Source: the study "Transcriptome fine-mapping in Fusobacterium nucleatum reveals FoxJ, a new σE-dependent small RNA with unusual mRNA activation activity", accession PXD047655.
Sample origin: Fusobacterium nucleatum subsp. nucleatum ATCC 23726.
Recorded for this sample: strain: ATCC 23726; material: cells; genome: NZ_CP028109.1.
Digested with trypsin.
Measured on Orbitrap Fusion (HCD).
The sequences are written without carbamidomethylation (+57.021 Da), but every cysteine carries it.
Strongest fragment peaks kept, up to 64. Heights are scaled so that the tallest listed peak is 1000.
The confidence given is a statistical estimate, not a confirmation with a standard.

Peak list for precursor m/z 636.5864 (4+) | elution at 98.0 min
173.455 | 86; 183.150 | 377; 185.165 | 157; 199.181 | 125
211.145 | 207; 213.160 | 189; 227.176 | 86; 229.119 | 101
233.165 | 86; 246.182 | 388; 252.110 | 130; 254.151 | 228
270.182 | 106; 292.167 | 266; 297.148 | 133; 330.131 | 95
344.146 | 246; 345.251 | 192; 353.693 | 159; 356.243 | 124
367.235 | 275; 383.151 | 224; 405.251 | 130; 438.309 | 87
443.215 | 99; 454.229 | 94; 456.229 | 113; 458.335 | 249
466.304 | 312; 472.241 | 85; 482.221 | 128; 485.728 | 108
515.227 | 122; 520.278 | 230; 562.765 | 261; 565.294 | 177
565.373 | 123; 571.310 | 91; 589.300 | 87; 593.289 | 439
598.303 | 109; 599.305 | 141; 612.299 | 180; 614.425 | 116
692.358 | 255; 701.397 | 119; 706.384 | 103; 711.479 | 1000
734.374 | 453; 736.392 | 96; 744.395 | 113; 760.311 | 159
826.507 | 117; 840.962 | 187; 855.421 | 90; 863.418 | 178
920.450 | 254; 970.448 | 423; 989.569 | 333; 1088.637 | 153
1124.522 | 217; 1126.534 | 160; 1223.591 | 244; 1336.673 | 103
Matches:
1. YKIDDVEPIMNHVYDPGVLVVK, probability 0.99
Chemical formula: C117H183N27O34S | Calculated mass: 2542.3141 Da | Cleavages seen: 13 of 21 | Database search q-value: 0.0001 | From protein: Recombinase RecA (HMPREF0397_1072, D5RCY7) | Protein positions: 115-136 | Measured neutral mass: 2542.316 Da | Order not shown by the fragments: Y1-K2, D5-V6, P8-H12, G17-V18, V21-K22
Marked peaks: 246.182 -> y2, 254.151 -> int PGV, 270.182 -> int GVL, 292.167 -> b2, 330.131 -> int DDV, 344.146 -> int IDD, 345.251 -> y3, 356.243 -> y7(2+), 367.235 -> int PGVL, 383.151 -> int MNH, 405.251 -> b3, 443.215 -> int IDDV, 456.229 -> int PIMN, 458.335 -> y4, 466.304 -> int PGVLV, 472.241 -> int KIDD, 482.221 -> int MNHV, 515.227 -> int HVYD, 520.278 -> b4, 565.373 -> int PGVLVV, 593.289 -> int PIMNH, 614.425 -> y6, 692.358 -> int PIMNHV, 706.384 -> a6, 711.479 -> y7, 734.374 -> b6, 826.507 -> y8, 840.962 -> y15(2+), 863.418 -> b7, 989.569 -> y9, 1088.637 -> y10